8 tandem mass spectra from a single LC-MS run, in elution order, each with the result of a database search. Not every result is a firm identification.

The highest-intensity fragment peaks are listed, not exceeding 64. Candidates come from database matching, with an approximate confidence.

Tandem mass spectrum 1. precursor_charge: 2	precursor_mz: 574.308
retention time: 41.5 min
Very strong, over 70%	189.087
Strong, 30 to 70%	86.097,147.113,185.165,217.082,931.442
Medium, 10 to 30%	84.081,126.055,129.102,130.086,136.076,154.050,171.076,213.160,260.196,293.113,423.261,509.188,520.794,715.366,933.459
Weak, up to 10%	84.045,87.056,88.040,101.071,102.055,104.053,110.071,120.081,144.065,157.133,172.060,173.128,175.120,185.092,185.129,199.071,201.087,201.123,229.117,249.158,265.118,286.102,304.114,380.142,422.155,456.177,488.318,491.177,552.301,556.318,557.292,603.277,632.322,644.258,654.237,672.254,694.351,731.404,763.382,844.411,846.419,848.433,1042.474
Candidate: LVSDNEVLTR with an M+2 precursor [weak]
Matched peaks: 84.045 immonium E-H2O, 86.097 immonium L/I, 87.056 immonium N, 88.040 immonium D, 102.055 immonium E, 175.120 y1+, 185.165 a2+, 213.160 b2+, 488.318 y4+, 731.404 y6+, 846.419 y7+, 933.459 y8+

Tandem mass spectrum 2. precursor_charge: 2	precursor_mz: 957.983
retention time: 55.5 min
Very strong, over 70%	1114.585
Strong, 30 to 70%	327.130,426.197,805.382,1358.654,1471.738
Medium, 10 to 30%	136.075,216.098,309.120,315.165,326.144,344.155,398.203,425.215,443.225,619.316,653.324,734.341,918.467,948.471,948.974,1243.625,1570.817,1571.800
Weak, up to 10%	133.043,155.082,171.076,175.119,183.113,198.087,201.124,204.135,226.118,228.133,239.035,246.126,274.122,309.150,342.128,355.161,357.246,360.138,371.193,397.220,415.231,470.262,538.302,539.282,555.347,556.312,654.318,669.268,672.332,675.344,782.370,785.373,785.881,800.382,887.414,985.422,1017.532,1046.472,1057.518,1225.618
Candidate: QSQVIDEPVIADNTQTR with an M+1 precursor [very strong]
Molecular formula: C79H132N24O31
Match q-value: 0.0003
Protein: Kinesin-6 (GL50803_00102455, A8B4I9)
Order not fixed by the main ion series: Q1-S2, N13-T16
Matched peaks: 175.119 y1+, 198.087 b2-H2O+, 216.098 b2+, 228.133 internal QV, 315.165 internal SQV, 326.144 b3-H2O+, 327.130 b3-NH3+, 342.128 internal DEP, 344.155 b3+, 415.231 a4+, 425.215 b4-H2O+, 426.197 b4-NH3+, 443.225 b4+, 538.302 b5-H2O+, 539.282 b5-NH3+, 556.312 b5+, 619.316 y5+, 653.324 b6-H2O+, 654.318 b6-NH3+, 734.341 y6+, 782.370 b7-H2O+, 800.382 b7+, 805.382 y7+, 918.467 y8+, 948.471 precursor-H2O++, 948.974 precursor-NH3++, 1017.532 y9+, 1114.585 y10+, 1225.618 y11-H2O+, 1243.625 y11+, 1358.654 y12+, 1471.738 y13+, 1570.817 y14+

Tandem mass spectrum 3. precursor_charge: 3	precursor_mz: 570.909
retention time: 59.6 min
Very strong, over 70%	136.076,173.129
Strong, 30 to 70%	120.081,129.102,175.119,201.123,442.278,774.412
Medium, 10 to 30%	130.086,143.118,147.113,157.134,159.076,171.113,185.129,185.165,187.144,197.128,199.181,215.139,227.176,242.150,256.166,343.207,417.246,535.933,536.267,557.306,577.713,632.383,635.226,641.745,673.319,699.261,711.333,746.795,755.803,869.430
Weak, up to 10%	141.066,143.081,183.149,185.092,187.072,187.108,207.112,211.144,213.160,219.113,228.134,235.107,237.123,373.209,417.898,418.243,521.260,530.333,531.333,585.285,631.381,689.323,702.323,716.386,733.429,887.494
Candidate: SILDADEQEDDPVAR with a calcium ion in place of two protons (+37.947 Da); the site is not settled [weak]
Matched peaks: 173.129 a2+, 175.119 y1+, 201.123 b2+, 442.278 y4+, 557.306 y5+, 641.745 y11++, 699.261 y12++, 746.795 y13-H2O++, 755.803 y13++

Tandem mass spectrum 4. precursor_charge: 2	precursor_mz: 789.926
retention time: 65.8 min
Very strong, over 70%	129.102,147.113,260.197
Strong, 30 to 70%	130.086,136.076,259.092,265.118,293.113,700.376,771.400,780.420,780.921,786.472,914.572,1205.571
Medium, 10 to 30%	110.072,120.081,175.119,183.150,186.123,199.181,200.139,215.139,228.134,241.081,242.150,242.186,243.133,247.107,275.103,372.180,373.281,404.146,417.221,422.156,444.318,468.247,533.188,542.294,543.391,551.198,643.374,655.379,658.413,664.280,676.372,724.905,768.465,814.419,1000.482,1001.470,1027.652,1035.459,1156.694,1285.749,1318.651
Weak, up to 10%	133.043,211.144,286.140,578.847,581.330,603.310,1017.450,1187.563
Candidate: EYEELKQDVAILK with an M+1 precursor [very strong]
Molecular formula: C71H116N16O24
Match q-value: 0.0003
Protein: Ankyrin repeat protein 1 (GL50803_0027925, A8B440)
Order not fixed by the main ion series: none
Matched peaks: 129.102 y1-H2O+, 130.086 y1-NH3+, 136.076 immonium Y, 147.113 y1+, 215.139 internal EL-CO, 241.081 internal EE-H2O, 242.186 y2-H2O+, 243.133 internal EL, 259.092 internal EE, 260.197 y2+, 265.118 a2+, 275.103 b2-H2O+, 286.140 internal DVA, 293.113 b2+, 373.281 y3+, 404.146 b3-H2O+, 422.156 b3+, 444.318 y4+, 533.188 b4-H2O+, 543.391 y5+, 551.198 b4+, 578.847 y10++, 643.374 y11++, 658.413 y6+, 664.280 b5+, 724.905 y12++, 768.465 y7-H2O+, 780.420 precursor-H2O++, 780.921 precursor-H2O++ isotope, 786.472 y7+, 914.572 y8+, 1017.450 b8-H2O+, 1027.652 y9+, 1035.459 b8+, 1156.694 y10+, 1187.563 b10-H2O+, 1205.571 b10+, 1318.651 b11+

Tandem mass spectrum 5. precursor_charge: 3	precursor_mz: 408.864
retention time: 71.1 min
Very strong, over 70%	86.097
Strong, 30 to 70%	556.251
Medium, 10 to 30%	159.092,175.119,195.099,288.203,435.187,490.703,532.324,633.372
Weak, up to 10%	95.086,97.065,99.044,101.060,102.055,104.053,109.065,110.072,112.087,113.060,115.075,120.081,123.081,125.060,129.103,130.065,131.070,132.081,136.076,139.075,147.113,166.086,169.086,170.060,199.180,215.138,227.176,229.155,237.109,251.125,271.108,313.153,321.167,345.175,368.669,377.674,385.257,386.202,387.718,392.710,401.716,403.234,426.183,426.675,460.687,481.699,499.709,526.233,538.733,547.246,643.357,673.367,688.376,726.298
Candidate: ILEDEIADLR, carrying a calcium ion in place of two protons (+37.947 Da) at an undetermined site [strong]
Matched peaks: 86.097 immonium L/I, 102.055 immonium E, 112.087 immonium R-NH3, 175.119 y1+, 199.180 a2+, 227.176 b2+, 288.203 y2+, 368.669 y6-H2O++, 377.674 y6++, 386.202 y3-NH3+, 403.234 y3+, 426.183 y7-H2O++, 426.675 y7-NH3++, 435.187 y7++, 490.703 y8-H2O++, 499.709 y8++, 547.246 y9-H2O++, 556.251 y9++

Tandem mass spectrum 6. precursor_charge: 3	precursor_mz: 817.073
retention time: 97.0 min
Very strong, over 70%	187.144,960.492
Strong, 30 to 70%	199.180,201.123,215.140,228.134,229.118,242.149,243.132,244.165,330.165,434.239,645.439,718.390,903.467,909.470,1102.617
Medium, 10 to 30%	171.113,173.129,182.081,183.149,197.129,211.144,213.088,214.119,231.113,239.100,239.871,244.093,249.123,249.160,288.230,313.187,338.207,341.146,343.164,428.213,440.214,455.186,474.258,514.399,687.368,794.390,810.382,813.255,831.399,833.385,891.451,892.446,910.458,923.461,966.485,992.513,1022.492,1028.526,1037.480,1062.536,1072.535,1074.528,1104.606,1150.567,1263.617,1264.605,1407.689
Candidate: ELINPENVYIDSTGGGAGNIWTK with an M+1 precursor [strong]
Molecular formula: C108H166N28O37
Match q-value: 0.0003
Protein: Tubulin gamma chain (GL50803_00114218, A0A644F0Y1)
Order not fixed by the main ion series: E1-L2, I3-V8, D11-T13, G15-A17, G18-I20, W21-K23
Matched peaks: 215.140 a2+, 243.132 b2+, 338.207 b3-H2O+, 341.146 internal NPE, 343.164 internal ENV, 434.239 y3+, 440.214 internal PENV, 455.186 internal NPEN, 718.390 y6+, 891.451 b8-H2O+, 892.446 b8-NH3+, 903.467 y9+, 909.470 b8+, 960.492 y10+, 1072.535 b9+, 1263.617 y13+

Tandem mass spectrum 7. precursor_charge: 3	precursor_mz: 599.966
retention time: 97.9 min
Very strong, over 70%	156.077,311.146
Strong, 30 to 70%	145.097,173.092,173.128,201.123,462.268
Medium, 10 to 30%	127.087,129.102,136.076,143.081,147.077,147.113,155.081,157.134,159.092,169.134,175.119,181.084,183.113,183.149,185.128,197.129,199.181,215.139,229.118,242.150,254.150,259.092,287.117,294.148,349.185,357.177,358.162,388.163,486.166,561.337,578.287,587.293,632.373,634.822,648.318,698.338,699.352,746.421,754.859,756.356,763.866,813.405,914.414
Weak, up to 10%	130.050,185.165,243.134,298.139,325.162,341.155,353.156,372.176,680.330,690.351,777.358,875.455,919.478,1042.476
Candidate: ATVEELLQHEFITMH [very strong]
Molecular formula: C80H124N20O25S
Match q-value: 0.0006
Protein: non-specific serine/threonine protein kinase (GL50803_0015514, A8B2R7)
Termini: one end was not made by the enzyme
Order not fixed by the main ion series: A1-T2, F11-I12
Matched peaks: 145.097 a2+, 155.081 b2-H2O+, 156.077 y1+, 173.092 b2+, 254.150 b3-H2O+, 287.117 y2+, 358.162 internal VEE, 372.176 internal EEL, 388.163 y3+, 578.287 y9++, 634.822 y10++, 648.318 y5+, 690.351 y11-H2O++, 699.352 y11++, 754.859 y12-H2O++, 763.866 y12++, 777.358 y6+, 813.405 y13++, 914.414 y7+, 1042.476 y8+

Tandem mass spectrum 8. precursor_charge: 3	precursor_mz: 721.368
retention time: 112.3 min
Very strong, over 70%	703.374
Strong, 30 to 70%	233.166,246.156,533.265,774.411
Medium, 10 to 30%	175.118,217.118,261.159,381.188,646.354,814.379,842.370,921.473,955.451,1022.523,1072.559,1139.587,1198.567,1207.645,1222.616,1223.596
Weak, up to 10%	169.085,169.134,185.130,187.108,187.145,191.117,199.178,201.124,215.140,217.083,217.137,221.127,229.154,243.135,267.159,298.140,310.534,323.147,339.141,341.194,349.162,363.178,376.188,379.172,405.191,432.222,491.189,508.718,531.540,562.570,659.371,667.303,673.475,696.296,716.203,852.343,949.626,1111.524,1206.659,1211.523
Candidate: IFDVDDHIIATFAGLTADAR with an M+1 precursor [very strong]
Molecular formula: C97H149N25O31
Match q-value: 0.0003
Protein: Proteasome subunit alpha type (GL50803_0015099, A8BSF1)
Order not fixed by the main ion series: I1-F2, V4-H7, I9-A10, A17-D18
Matched peaks: 175.118 y1+, 185.130 internal IA, 187.145 internal LT-CO, 215.140 internal LT, 233.166 a2+, 246.156 y2+, 261.159 b2+, 376.188 b3+, 432.222 y4+, 533.265 y5+, 646.354 y6+, 703.374 y7+, 774.411 y8+, 814.379 a7+, 842.370 b7+, 921.473 y9+, 955.451 b8+, 1022.523 y10+, 1139.587 b10+, 1206.659 y12+, 1222.616 b11-H2O+

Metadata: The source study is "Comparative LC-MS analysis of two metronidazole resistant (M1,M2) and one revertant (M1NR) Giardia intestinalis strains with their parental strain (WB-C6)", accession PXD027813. In terms of species, the sample is from Giardia lamblia ATCC 50803. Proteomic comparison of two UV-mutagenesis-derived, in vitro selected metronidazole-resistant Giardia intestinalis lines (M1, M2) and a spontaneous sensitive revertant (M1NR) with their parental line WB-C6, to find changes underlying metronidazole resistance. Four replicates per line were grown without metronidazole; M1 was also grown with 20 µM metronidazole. Sample details: material: trophozoite cells; medium: TYI-S-33; strain: WB-C6; genotype: parental, metronidazole sensitive. enzyme=trypsin. Instrument and fragmentation method: Q Exactive Plus, HCD.